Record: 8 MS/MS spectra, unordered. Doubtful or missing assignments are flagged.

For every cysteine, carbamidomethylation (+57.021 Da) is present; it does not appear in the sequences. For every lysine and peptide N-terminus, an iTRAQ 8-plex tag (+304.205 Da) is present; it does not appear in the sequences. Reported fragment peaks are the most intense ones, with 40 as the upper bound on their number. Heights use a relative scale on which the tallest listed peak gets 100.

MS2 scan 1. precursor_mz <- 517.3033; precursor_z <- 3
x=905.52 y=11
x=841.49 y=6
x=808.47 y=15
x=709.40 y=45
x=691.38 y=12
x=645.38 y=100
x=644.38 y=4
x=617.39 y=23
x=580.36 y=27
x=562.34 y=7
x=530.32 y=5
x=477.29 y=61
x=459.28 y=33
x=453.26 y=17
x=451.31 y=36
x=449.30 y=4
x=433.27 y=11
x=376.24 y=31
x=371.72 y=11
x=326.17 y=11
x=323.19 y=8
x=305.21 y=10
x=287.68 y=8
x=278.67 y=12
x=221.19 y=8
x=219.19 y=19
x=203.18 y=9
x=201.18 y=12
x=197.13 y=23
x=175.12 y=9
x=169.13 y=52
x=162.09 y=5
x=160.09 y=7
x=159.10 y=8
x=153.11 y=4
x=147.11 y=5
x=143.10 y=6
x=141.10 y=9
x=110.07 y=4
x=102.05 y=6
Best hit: ATPAPVEEK (prob. 99%)
Elemental formula: C55[13C]14H116N16[15N]2O21
Measured neutral mass: 1548.888 Da
Stretches of unproven order: P3-A4
Peak assignments: imm. E 102.05; int(PV-CO) 169.13; int(PV) 197.13; cleaved tag 305.21; int(PVE) 326.17; b1 376.24; a2 449.30; y1 451.31; y5(2+) 453.26; b2-H2O 459.28; b2 477.29; y2-H2O 562.34; y2 580.36; a4 617.39; b4 645.38; y3-H2O 691.38; y3 709.40; y4 808.47; b6 841.49; y5 905.52

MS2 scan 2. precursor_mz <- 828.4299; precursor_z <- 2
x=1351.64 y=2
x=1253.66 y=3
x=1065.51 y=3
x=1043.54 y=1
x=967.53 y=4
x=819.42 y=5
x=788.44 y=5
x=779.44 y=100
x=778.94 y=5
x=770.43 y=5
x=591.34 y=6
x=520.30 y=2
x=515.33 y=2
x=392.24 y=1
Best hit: unidentified
Measured neutral mass: 1654.845 Da

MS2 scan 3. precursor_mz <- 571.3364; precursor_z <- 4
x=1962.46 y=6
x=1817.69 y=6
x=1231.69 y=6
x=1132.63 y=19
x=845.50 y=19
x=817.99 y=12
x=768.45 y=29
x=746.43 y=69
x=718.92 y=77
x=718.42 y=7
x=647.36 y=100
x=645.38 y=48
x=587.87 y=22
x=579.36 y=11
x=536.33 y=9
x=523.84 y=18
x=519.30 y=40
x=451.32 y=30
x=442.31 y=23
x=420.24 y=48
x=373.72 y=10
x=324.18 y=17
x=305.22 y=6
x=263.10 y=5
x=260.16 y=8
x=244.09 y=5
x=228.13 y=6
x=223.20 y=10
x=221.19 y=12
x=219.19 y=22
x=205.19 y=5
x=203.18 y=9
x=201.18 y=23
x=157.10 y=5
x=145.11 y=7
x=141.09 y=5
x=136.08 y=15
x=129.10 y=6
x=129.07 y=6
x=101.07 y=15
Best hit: DVQVVFDQYKK via the M+1 peak (prob. 99%)
Elemental formula: C84[13C]21H169N24[15N]3O28
Measured neutral mass: 2281.316 Da (M+1 peak)
Stretches of unproven order: none
Peak assignments: imm. Q 101.07; imm. Y 136.08; int(VQ) 228.13; int(DQ) 244.09; int(FD) 263.10; cleaved tag 305.22; b1 420.24; y2(2+) 442.31; y1 451.32; b2 519.30; y3(2+) 523.84; y4-NH3(2+) 579.36; y4(2+) 587.87; y5(2+) 645.38; b3 647.36; y6(2+) 718.92; b4 746.43; y7(2+) 768.45; y8(2+) 817.99; b5 845.50

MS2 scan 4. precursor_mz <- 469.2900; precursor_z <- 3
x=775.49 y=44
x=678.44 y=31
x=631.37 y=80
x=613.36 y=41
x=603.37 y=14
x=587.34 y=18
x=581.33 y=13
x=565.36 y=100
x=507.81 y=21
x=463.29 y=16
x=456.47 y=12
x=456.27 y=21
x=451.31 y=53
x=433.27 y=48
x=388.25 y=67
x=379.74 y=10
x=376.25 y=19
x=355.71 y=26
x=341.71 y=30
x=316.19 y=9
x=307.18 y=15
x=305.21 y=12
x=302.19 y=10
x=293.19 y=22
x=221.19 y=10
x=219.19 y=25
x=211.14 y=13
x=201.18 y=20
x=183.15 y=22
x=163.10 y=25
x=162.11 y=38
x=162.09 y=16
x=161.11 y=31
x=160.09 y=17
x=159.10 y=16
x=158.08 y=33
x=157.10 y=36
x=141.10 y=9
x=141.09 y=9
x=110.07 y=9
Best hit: AGPTPLNK (prob. 99%)
Elemental formula: C49[13C]14H108N16[15N]2O17
Measured neutral mass: 1404.848 Da
Stretches of unproven order: P3-T4
Peak assignments: int(PL-CO) 183.15; int(PL) 211.14; cleaved tag 305.21; b1 376.25; y4-NH3(2+) 379.74; y4(2+) 388.25; b2 433.27; y1 451.31; parent-H2O(3+) 463.29; y2 565.36; a4 603.37; b4-H2O 613.36; b4 631.37; y3 678.44; y4 775.49

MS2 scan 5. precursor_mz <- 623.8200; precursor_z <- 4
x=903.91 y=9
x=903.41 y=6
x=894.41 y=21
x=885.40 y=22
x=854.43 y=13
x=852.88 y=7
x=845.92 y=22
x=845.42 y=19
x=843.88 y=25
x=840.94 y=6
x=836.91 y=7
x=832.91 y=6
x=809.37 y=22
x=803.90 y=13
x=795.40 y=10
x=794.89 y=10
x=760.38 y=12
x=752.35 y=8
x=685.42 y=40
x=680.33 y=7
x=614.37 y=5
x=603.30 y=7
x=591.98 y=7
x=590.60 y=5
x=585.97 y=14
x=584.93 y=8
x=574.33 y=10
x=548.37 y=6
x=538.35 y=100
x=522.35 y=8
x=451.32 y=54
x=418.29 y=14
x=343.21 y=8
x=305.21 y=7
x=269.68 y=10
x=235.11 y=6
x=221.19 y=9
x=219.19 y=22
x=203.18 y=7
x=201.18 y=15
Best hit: no reliable match
Measured neutral mass: 2491.251 Da

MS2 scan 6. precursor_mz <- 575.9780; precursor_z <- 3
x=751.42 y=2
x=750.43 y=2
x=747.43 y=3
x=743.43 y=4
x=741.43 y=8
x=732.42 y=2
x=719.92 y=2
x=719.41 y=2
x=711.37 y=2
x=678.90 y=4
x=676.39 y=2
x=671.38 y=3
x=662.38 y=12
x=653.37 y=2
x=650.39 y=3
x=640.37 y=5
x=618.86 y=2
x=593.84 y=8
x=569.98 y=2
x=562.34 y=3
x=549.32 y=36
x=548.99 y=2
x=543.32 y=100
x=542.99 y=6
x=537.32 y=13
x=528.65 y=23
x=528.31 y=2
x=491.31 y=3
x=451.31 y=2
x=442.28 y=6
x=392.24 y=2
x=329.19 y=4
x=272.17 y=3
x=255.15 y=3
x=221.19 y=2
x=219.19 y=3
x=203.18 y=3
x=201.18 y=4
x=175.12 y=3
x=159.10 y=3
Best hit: SVANAIRTS[+79.9663]LGPR (prob. 75%); or SVANAIRT[+79.9663]SLGPR (prob. 25%)
Measured neutral mass: 1724.912 Da
Peak assignments (top candidate): y1 175.12; y2-NH3 255.15; y2 272.17; y3 329.19; b1 392.24; y4 442.28; b2 491.31; parent-H3PO4(3+) 543.32; b3 562.34; parent-H2O(3+) 569.98; b9-H3PO4(2+) 593.84; y12-H3PO4(2+) 618.86; b10-H3PO4(2+) 650.39; b4 676.39; b11-H3PO4(2+) 678.90; b5 747.43

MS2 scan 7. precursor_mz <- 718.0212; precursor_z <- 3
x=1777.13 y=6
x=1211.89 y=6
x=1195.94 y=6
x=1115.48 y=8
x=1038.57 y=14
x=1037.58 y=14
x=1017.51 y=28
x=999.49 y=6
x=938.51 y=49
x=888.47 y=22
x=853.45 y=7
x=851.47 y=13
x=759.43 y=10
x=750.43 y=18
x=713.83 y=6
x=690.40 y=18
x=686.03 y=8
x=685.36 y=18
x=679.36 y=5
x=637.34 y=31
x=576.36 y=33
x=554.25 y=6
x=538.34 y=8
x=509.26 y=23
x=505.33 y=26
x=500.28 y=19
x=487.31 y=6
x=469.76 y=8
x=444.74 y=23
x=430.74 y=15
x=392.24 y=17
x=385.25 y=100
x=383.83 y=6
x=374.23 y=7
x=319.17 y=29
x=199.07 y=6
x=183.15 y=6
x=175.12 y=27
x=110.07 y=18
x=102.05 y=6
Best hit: SIANS[+79.9663]EEVSTLHDPIR (prob. 99%)
Elemental formula: C81[13C]7H147N25[15N]O34P
Measured neutral mass: 2151.042 Da
Stretches of unproven order: S5-E7, P14-I15
Peak assignments: imm. E 102.05; imm. H 110.07; y1 175.12; y5(2+) 319.17; y3 385.25; b1 392.24; y8(2+) 469.76; b2-H2O 487.31; y4 500.28; b2 505.33; b3 576.36; y5 637.34; parent-H3PO4(3+) 685.36; b4 690.40; y6 750.43; b5-H3PO4 759.43; y7 851.47; b6-H3PO4 888.47; y8 938.51; b7-H3PO4 1017.51; y9 1037.58; y9+i 1038.57; b7 1115.48

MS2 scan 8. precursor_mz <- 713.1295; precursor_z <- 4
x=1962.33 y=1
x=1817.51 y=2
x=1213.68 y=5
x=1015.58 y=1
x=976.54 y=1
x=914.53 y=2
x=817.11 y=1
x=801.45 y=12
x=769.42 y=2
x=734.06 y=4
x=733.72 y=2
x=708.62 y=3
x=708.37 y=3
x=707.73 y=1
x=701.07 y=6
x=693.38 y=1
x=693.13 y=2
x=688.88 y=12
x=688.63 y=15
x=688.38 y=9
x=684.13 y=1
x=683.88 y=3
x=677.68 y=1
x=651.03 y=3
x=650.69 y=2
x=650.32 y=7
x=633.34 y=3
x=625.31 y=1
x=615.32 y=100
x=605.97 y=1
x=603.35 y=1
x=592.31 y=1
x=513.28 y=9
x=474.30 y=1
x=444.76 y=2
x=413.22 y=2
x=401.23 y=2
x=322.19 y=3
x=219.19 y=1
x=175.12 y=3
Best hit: no reliable match
Measured neutral mass: 2848.489 Da

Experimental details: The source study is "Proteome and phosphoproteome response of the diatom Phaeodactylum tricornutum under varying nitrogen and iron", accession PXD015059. The origin of the sample is Phaeodactylum tricornutum. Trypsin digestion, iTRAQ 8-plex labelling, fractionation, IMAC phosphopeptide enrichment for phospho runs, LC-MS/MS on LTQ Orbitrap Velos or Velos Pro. MS instrument: LTQ Orbitrap Velos.